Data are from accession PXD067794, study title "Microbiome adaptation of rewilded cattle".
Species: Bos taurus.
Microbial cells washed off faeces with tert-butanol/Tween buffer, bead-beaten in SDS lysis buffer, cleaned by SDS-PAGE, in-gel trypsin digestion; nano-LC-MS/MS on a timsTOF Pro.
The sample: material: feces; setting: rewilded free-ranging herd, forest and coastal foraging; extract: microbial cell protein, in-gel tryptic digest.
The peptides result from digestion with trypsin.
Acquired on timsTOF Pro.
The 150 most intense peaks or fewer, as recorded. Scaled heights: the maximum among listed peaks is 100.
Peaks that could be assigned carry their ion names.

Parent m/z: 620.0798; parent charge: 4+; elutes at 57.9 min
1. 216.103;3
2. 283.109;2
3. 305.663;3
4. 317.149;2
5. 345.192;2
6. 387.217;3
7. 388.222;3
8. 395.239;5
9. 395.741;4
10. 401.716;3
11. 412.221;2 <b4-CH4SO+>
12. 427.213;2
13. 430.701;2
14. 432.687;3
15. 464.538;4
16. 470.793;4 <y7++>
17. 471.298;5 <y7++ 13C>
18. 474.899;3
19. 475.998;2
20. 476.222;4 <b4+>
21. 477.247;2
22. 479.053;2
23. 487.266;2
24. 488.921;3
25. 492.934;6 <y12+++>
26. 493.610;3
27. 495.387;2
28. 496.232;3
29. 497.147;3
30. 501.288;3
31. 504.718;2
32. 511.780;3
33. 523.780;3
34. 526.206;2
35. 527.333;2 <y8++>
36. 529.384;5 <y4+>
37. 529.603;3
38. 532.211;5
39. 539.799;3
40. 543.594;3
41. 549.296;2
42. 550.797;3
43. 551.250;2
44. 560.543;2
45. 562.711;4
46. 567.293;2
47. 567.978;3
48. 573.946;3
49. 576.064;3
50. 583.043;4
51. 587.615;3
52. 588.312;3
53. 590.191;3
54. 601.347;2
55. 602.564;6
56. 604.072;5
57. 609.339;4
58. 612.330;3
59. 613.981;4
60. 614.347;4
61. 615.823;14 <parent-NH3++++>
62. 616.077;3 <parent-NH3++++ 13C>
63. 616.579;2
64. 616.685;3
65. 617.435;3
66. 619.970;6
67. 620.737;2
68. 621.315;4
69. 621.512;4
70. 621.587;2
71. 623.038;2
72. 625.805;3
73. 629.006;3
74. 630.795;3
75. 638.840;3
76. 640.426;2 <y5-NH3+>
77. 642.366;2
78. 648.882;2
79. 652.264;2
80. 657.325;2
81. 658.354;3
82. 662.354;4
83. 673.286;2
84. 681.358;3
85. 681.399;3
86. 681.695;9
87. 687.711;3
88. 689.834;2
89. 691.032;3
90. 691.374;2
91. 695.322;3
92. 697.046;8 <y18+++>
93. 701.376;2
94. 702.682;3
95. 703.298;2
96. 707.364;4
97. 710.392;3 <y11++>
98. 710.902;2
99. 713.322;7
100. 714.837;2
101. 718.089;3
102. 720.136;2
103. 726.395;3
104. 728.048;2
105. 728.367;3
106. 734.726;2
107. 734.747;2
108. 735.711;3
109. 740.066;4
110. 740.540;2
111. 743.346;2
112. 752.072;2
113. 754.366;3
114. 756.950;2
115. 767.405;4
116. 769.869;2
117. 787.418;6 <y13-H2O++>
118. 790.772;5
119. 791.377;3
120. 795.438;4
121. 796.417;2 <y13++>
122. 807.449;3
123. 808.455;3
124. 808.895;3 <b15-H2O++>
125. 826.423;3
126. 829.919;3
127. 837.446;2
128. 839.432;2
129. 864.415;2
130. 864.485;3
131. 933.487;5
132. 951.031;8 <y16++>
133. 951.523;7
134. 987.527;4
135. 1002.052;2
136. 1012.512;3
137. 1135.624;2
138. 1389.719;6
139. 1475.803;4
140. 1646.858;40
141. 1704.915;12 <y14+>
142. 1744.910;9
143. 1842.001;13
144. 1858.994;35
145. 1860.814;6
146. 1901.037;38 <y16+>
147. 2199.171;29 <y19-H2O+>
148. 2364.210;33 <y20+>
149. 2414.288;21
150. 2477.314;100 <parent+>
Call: LM[Oxidation]QSTPVIDGHNDLPWQLLKR
ID confidence: good, 90%
Chemical formula: C110H177N31O32S | Matched intensity: 37% | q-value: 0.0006 | Source protein: Dipeptidase 1 (DPEP1, Q3SZM7) | Residues: 26-46 | Taxon: Bos taurus | Order not shown by the fragments: M2-Q3, P6-V7, H11-D13, P15-Q17, L18-R21